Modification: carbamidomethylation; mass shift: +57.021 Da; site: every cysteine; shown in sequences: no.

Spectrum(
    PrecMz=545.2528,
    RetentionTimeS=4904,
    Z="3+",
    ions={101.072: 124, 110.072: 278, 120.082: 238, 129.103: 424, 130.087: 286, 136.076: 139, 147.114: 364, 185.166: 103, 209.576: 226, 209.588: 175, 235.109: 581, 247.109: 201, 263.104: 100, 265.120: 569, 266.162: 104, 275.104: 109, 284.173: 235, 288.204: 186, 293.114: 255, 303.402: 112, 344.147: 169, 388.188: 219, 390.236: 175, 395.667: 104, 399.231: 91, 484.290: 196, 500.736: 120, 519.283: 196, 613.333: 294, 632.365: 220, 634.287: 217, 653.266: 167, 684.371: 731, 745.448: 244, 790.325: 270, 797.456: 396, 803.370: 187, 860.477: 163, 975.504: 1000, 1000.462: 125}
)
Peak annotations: 147.114 (y_1); 653.266 (y_5); 790.325 (y_6); 395.667 (y_6(2+)); 1000.462 (y_8); 500.736 (y_8(2+)); 263.104 (b_2); 634.287 (b_5); 129.103 (y_1-H2O); 130.087 (y_1-NH3); 235.109 (a_2); 101.072 (imm. Q); 110.072 (imm. H); 120.082 (imm. F)
Assignment: DFQKDPLHDEMMK (90%)
Molecular formula: C70H108N18O23S2
Share of listed intensity explained: 34%
Backbone bonds with an ion: 5 of 12
Order taken from the database: D1-F2, Q3-D5, P6-L7, D9-M12

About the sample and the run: Sample: Drosophila melanogaster. The peptides result from digestion with trypsin. Precursors were fragmented using HCD.